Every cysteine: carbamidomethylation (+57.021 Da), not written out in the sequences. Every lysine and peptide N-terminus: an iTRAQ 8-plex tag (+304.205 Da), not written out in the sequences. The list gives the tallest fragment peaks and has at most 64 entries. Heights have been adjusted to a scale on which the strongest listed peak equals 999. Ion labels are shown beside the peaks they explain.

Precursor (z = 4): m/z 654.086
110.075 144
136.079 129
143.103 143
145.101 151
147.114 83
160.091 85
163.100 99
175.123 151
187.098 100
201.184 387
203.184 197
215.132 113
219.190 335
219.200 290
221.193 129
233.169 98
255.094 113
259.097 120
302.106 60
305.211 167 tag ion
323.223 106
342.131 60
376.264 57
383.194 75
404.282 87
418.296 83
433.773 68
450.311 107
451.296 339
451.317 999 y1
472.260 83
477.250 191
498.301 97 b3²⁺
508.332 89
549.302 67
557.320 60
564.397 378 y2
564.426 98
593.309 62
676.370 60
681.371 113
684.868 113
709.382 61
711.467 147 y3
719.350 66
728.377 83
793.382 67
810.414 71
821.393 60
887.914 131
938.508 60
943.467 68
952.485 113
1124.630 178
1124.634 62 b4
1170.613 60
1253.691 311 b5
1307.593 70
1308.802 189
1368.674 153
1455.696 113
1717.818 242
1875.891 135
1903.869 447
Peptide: KEEEENSFDGEFIK - 90%
Matched intensity: 23% | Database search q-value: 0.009 | Observed mass: 2612.315 Da | Residues the ladder does not order: K1-E3, N6-E11

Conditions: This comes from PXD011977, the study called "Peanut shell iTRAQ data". Species: Arachis hypogaea. Sample details: run type: fraction series; material: shell; extract: high-pH reversed-phase peptide fraction; itraq channels: mixed treatment conditions. The protease used was trypsin. Source instrument: TripleTOF 5600.